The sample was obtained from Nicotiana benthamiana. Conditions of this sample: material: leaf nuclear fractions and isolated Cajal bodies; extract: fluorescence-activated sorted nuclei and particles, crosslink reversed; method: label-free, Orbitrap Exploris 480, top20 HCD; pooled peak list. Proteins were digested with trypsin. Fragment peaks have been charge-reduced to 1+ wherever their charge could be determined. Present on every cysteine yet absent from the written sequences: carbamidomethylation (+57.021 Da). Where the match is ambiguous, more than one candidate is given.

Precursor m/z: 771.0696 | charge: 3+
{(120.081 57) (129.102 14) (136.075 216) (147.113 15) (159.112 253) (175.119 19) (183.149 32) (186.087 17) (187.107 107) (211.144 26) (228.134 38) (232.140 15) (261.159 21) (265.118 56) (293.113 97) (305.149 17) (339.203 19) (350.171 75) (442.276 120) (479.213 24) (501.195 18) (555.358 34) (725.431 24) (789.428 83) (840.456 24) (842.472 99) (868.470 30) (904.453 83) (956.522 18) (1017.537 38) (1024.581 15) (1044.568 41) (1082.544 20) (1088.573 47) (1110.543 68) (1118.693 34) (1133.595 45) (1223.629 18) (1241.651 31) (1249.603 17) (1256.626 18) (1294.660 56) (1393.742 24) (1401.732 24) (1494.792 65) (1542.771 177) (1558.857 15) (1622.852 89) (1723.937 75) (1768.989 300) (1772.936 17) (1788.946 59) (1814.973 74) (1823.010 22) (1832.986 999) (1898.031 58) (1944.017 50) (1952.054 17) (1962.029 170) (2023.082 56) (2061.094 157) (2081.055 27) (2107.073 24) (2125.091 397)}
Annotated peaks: none made
Sequence: unidentified
Measured neutral mass: 2310.187 Da